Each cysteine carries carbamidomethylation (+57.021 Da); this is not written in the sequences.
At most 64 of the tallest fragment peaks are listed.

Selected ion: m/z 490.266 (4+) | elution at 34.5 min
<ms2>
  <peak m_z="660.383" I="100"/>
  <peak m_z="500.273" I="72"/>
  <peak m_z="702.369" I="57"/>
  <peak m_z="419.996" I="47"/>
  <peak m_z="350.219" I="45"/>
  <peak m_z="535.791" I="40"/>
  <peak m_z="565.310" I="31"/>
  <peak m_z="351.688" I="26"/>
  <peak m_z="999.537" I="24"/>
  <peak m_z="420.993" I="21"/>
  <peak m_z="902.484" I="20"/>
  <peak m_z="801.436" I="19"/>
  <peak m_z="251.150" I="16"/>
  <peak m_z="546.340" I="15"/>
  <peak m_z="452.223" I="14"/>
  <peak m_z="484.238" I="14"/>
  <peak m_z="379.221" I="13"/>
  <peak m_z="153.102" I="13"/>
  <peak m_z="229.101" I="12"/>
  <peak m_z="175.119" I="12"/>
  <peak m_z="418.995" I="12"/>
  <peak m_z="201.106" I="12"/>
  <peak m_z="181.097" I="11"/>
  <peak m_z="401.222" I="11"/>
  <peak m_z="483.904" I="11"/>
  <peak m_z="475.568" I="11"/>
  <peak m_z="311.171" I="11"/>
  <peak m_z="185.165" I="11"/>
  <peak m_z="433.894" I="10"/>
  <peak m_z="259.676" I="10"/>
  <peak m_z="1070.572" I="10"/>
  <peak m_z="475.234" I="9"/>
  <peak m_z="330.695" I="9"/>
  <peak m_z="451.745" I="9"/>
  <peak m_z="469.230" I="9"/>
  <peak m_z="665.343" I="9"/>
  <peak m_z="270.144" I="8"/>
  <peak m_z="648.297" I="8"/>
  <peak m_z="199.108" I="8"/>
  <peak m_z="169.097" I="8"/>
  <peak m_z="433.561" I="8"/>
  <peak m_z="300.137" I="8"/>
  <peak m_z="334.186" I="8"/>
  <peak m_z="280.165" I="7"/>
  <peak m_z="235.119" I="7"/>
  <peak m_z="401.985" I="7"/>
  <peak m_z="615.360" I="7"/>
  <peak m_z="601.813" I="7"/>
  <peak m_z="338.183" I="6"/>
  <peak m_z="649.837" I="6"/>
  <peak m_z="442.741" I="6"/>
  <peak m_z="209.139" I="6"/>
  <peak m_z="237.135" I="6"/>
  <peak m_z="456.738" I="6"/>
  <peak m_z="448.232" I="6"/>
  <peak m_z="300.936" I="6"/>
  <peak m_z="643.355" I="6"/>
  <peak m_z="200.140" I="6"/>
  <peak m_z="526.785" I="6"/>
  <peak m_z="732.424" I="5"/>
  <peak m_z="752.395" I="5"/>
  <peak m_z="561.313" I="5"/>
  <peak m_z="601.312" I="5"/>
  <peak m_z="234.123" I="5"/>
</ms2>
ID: VLHPVNPMAPTVHLNYR
Certainty: 99%
Intensity explained: 76%; Bonds covered: 13 of 16; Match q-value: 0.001; Neutral mass: 1957.035 Da; Termini: one end was not made by the enzyme
Peak labels: 660.383 = b_6, 500.273 = y_8++, 702.369 = y_5, 350.219 = b_3, 535.791 = y_9++, 565.310 = y_4, 351.688 = y_5++, 999.537 = y_8, 902.484 = y_7, 801.436 = y_6, 251.150 = LH internal, 546.340 = b_5, 452.223 = y_3, 379.221 = b_7++, 229.101 = PM internal, 175.119 = y_1, 201.106 = PM-CO internal, 181.097 = PT-H2O internal, 401.222 = y_6++, 311.171 = PVN internal, 185.165 = a_2, 433.894 = y_11+++ isotope, 1070.572 = y_9, 330.695 = b_6++, 451.745 = y_7++, 270.144 = APT internal, 199.108 = PT internal, 169.097 = AP internal, 433.561 = y_11+++, 300.137 = PMA internal, 334.186 = HPV internal, 235.119 = HP internal, 601.813 = y_10++ isotope, 338.183 = y_2, 649.837 = y_11++, 442.741 = y_7-H2O++, 209.139 = VH-CO internal, 237.135 = VH internal, 448.232 = HPVN internal, 643.355 = b_6-NH3, 526.785 = y_9-H2O++, 601.312 = y_10++

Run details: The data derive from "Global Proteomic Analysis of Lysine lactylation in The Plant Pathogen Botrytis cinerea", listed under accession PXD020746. Conditions of this sample: organism: Botrytis cinerea; strain: B05.10; material: mycelium; genotype: wild type; medium: YEPD; extract: anti-lactyllysine enriched tryptic peptides. Digested with trypsin. How were the spectra acquired? On Q Exactive HF, using HCD.